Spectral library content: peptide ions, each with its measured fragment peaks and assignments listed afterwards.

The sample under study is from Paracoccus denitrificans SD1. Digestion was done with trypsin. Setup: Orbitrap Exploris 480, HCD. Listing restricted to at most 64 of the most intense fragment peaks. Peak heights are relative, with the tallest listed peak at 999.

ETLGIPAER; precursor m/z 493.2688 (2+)
70.07 142 immonium P
71.37 19
72.08 91
74.06 40 immonium T
84.05 37 immonium E-18
84.08 38
86.10 754 immonium L/I
102.06 66 a1
110.07 63
120.08 105
129.10 49
136.08 22
140.07 61
143.12 79 int. LG-28
147.11 16
158.08 36
171.11 40 int. LG
175.12 150 y1
185.09 96
187.14 41 int. TL-28
189.12 16
195.08 39
199.11 22
203.10 119 a2
213.09 187 b2-18
215.14 23 int. TL
227.10 17
231.10 105 b2
232.14 24
236.63 108 y4^2
248.16 16
254.15 20 int. TLG-18
256.13 17
256.20 16
272.16 19 int. TLG
280.17 36
298.14 16 int. PAE
298.18 20
308.16 91
326.17 178 b3-18
345.21 17
375.20 22 y3
383.19 224 b4-18
401.20 50 b4
428.20 44
450.22 16
454.24 17 y4-18
455.23 79 y4-17
456.22 80
468.28 34
472.25 999 y4
486.29 18
570.79 30
585.34 75 y5
603.31 26
616.31 19
626.30 20
635.31 24
642.36 406 y6
648.31 16
683.83 34
718.34 34
755.44 230 y7
855.40 28
Estimated confidence: almost certain

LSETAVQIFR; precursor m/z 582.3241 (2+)
81.49 25
84.04 53 immonium E-18
86.10 999 immonium L/I
92.72 27
97.36 37
102.06 201 immonium E
107.06 17
116.73 26
125.11 37
143.12 24
155.08 27 int. TA-18
155.12 49
158.09 20 y1-17
173.09 50 int. TA
173.13 320 a2
175.12 168 y1
183.11 209 b2-18
185.09 28
185.16 27
189.09 59 int. SE-28
199.07 72 int. SE-18
201.12 270 b2
203.10 28 int. ET-28
213.09 66 int. ET-18
217.08 106 int. SE
226.12 14
228.13 27 int. VQ
231.10 38 int. ET
266.11 23
272.16 31 int. TAV
284.12 31
299.17 26 int. AVQ
300.12 86 int. SET-18
305.16 31 y2-17
312.15 135 b3-18
318.13 75 int. SET
322.19 160 y2
330.17 36 b3
331.70 28 y5^2
353.15 22
355.20 27
371.16 72
383.19 36
389.17 38 int. SETA
413.20 35 b4-18
418.24 14 y3-17
435.27 163 y3
470.23 25
472.25 24
484.24 27 b5-18
502.25 23 b5
516.78 38 y9-18^2
546.31 49 y4-17
563.33 430 y4
662.40 446 y5
682.38 52
733.43 462 y6
834.48 571 y7
945.52 82 y8-18
946.51 29
963.52 409 y8
1032.55 90 y9-18
1050.56 461 y9
1060.53 39
Estimated confidence: almost certain

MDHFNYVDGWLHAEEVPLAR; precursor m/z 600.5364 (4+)
175.12 303 y1
183.15 226
209.10 85 int. HA
217.08 77
218.81 61
228.65 248 y4^2
235.14 54
236.74 57
242.08 48
246.16 349 y2
251.15 51 int. LH
255.14 55
300.17 64 int. WL
302.11 78
335.11 55
359.14 193 int. DGW
359.24 401 y3
379.17 75
382.15 105
384.13 67 b3
390.66 229
398.17 67
404.66 68
418.17 73
431.68 88
439.27 59 y4-17
456.29 753 y4
483.85 49
484.75 65
485.24 107
501.77 97
511.27 647 y9^2
520.26 82
520.76 106
521.27 63
522.30 650
555.36 212 y5
555.78 63
556.28 120
559.25 70
564.80 62
565.29 66
609.27 66
619.80 122
645.24 513 b5
651.34 697
669.84 61
677.27 66
680.32 92
689.36 316 y12^2
737.87 179 y13-18^2
746.88 999 y13^2
780.32 280
782.39 343
796.41 203 y14^2
808.31 819 b6
813.45 311 y7
849.44 80
853.42 207
884.48 730 y8
938.41 98
968.45 104
1021.53 409 y9
2166.82 66
Estimated confidence: almost certain